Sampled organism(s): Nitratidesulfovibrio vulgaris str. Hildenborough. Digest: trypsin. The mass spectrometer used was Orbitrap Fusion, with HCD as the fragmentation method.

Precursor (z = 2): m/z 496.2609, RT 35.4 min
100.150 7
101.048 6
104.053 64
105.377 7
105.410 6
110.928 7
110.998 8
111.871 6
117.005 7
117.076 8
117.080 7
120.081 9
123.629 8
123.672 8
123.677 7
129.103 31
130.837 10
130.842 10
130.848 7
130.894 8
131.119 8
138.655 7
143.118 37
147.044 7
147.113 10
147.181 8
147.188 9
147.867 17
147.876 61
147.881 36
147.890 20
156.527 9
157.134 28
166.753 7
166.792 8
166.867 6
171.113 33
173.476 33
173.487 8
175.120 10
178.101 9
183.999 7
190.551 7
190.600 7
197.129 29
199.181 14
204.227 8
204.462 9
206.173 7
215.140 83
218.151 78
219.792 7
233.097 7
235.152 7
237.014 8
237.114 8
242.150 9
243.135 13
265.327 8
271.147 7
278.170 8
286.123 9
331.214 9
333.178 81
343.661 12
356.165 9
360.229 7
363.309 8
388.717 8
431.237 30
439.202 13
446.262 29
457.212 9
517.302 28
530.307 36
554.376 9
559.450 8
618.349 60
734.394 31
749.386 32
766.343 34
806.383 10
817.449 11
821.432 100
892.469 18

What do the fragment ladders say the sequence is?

The neutral mass calculated from the precursor m/z 496.2609 and charge 2+ is 990.507 Da.

Here is the y series, read from the C-terminus and starting from water plus a proton (19.018):
y1 147.113: +128.095 = K
y2 218.151: +71.038 = A
y3 333.178: +115.027 = tentatively D
y4 446.262: +113.084 = L/I
y5 517.302: +71.040 = A
y6 618.349: +101.047 = T
y7 749.386: +131.037 = M
Taking the last y ion from MH+ leaves 242.13 = a gap that may be E + L/I, or K + N (this step gives no order)

Sequence with mass gaps: {242.13}MTAL{115.027}AK. Any L could be I.

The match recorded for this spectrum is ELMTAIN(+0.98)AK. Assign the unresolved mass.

- EL: calculated 242.127, observed 242.13
- N(+0.98): calculated 115.027, observed 115.027
Its calculated mass is 990.506 Da, and the precursor gives 990.507.

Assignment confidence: 0.99
Peak labels:
imm M: 104.053
y1-H2O+: 129.103
y1+: 147.113
a2+: 215.140
y2+: 218.151
b2+: 243.135
y3+: 333.178
b3-H2O+: 356.165
y4+: 446.262
b4-H2O+: 457.212
y5+: 517.302
y6+: 618.349
y7+: 749.386